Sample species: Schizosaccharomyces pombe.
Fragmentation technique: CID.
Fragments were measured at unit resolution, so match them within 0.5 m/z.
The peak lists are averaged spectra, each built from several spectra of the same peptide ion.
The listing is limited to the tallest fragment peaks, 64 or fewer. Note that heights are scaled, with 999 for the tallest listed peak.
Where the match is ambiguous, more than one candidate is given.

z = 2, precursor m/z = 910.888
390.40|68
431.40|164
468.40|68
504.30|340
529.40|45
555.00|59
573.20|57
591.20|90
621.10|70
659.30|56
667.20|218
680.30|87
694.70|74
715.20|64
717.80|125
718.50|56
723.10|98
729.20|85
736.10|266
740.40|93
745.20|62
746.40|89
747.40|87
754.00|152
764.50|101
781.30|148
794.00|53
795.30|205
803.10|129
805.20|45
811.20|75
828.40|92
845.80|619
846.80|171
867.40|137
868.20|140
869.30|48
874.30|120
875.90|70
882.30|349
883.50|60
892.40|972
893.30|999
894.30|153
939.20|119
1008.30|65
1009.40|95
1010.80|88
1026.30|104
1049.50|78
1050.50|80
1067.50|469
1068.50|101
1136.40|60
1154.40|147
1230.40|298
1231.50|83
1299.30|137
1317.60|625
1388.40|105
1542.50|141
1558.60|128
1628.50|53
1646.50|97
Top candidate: TDDTASYGQSQYNQSR
Match confidence: very high, 99%
PTMs: none | Intensity explained: 47% | Protein match: Uncharacterized protein C23H3.15c (SPAC23H3.15c, P78890) | Location: 147-162 | Organism: Schizosaccharomyces pombe
Fragment assignments: 390.40 [y3]; 504.30 [y4 or b5]; 573.20 [b6-H2O]; 591.20 [b6]; 659.30 [y11++]; 667.20 [y5]; 694.70 [y12++]; 736.10 [b7-H2O]; 745.20 [y13++]; 754.00 [b7]; 795.30 [y6]; 803.10 [y14++]; 811.20 [b8]; 882.30 [y7]; 939.20 [b9]; 1008.30 [b10-H2O]; 1009.40 [b10-NH3]; 1026.30 [b10]; 1049.50 [y9-H2O]; 1050.50 [y9-NH3]; 1067.50 [y9]; 1068.50 [y9 M+1]; 1136.40 [b11-H2O]; 1154.40 [b11]; 1230.40 [y10]; 1231.50 [y10 M+1]; 1317.60 [y11]; 1388.40 [y12]; 1542.50 [b14-NH3]; 1628.50 [b15-H2O]; 1646.50 [b15]